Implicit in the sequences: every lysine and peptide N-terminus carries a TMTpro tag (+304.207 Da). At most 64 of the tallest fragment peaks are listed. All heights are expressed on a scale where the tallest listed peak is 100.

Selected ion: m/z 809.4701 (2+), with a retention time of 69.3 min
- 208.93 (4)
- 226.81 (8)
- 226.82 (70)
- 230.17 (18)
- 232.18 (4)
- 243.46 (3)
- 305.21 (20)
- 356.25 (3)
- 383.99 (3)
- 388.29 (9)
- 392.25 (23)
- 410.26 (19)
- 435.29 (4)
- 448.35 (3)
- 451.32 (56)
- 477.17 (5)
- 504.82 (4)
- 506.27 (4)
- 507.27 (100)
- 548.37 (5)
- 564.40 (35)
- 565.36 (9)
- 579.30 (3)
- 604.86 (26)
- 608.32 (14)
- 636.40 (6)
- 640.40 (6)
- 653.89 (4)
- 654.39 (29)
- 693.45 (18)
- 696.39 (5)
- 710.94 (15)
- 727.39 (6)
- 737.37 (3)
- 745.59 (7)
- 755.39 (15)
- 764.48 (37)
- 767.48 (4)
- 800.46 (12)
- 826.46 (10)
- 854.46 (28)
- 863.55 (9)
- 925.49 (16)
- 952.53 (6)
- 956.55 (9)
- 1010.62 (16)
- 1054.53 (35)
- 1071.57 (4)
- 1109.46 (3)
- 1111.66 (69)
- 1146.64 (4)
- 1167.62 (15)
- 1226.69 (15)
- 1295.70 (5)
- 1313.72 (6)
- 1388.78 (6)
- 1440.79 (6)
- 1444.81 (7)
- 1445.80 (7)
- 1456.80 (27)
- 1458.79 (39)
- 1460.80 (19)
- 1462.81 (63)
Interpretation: SN[Deamidated]TFVAELK, very high
Modifications: deamidation on N2; Calculated mass: 1616.9271 Da; Intensity explained: 53%; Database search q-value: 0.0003; Residues whose order the peaks leave open: none
Fragment assignments:
451.32  y1+
564.40  y2+
693.45  y3+
764.48  y4+
863.55  y5+
1010.62  y6+
1111.66  y7+
1226.69  y8+
392.25  b1+
507.27  b2+
608.32  b3+
755.39  b4+
854.46  b5+
925.49  b6+
1054.53  b7+
1167.62  b8+
737.37  b4-H2O+
727.39  a4+
826.46  a5+
800.46  p-H2O++
305.21  cleaved tag

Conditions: Protein digestion was performed with trypsin. Acquisition was done on Orbitrap Fusion Lumos.